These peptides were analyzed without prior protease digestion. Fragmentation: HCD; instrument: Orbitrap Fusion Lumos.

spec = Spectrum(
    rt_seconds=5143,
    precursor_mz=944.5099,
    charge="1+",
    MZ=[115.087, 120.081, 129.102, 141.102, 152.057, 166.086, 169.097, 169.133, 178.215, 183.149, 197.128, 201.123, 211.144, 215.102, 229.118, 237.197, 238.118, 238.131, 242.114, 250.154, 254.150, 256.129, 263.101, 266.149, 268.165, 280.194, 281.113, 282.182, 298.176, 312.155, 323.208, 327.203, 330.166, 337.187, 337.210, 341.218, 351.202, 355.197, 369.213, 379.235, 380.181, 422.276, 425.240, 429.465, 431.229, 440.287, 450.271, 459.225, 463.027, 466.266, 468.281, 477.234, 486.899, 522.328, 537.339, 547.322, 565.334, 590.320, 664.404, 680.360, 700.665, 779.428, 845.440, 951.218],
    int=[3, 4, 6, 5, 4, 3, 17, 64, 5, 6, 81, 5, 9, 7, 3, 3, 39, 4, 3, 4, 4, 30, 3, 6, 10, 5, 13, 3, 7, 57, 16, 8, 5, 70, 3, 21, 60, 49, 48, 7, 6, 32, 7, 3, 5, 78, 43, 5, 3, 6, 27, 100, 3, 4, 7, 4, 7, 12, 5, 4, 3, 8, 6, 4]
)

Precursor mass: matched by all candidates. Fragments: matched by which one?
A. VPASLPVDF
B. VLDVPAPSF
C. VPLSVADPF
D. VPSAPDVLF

Answer: A
Count of matched b and y ions: 13 for A, 3 for B, 4 for C and 6 for D.

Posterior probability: 99%
Assignments: immonium F at 120.081, PA-CO internal at 141.102, y1 at 166.086, PA internal at 169.097, a2 at 169.133, LP-CO internal at 183.149, b2 at 197.128, SL internal at 201.123, LP internal at 211.144, VD internal at 215.102, PAS-H2O internal at 238.118, PAS internal at 256.129, y2-H2O at 263.101, b3 at 268.165, y2 at 281.113, SLP internal at 298.176, PVD internal at 312.155, a4 at 327.203, b4-H2O at 337.187, b4 at 355.197, PASL internal at 369.213, y3 at 380.181, LPVD internal at 425.240, a5 at 440.287, b5-H2O at 450.271, y4-H2O at 459.225, PASLP internal at 466.266, b5 at 468.281, y4 at 477.234, a6 at 537.339, b6-H2O at 547.322, b6 at 565.334, y5 at 590.320, b7 at 664.404, b8 at 779.428, y8 at 845.440